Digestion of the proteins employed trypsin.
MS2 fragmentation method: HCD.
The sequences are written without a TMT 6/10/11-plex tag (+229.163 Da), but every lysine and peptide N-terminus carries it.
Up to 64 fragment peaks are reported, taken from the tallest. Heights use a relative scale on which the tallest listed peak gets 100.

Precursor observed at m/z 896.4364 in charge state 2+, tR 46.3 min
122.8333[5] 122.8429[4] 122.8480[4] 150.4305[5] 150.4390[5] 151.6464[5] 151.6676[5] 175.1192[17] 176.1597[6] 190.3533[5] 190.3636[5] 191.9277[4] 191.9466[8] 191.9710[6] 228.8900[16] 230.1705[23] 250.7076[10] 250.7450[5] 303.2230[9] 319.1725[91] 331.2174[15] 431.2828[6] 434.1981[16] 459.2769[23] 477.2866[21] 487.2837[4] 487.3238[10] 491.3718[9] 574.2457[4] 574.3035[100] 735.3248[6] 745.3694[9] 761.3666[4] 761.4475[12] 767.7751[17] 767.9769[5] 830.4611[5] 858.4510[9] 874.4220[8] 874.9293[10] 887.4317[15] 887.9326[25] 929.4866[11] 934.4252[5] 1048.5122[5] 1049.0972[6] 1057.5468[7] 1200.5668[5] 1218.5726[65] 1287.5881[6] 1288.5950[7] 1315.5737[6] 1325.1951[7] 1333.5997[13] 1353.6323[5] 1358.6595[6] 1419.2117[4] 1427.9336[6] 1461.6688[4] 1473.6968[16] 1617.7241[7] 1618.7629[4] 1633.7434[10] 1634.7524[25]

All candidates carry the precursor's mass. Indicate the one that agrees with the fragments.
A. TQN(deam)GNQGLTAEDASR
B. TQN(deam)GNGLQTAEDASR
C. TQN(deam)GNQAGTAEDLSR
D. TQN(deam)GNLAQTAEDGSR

Candidate D, TQN(deam)GNLAQTAEDGSR. How many b and y ions does each candidate match? 9 for A, 9 for B, 9 for C and 17 for D.

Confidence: 99%
Peaks accounted for:
| m/z | ion |
|---|---|
| 175.1192 | y1 |
| 230.1705 | cleaved tag |
| 303.2230 | a1 |
| 319.1725 | y3 |
| 331.2174 | b1 |
| 431.2828 | a2 |
| 434.1981 | y4 |
| 459.2769 | b2 |
| 574.3035 | b3 |
| 735.3248 | y7 |
| 745.3694 | b5 |
| 830.4611 | a6 |
| 858.4510 | b6 |
| 887.4317 | parent-H2O++ |
| 887.9326 | parent-NH3++ |
| 929.4866 | b7 |
| 934.4252 | y9 |
| 1057.5468 | b8 |
| 1200.5668 | y12-H2O |
| 1218.5726 | y12 |
| 1315.5737 | y13-H2O |
| 1333.5997 | y13 |
| 1358.6595 | b11 |
| 1461.6688 | y14 |
| 1473.6968 | b12 |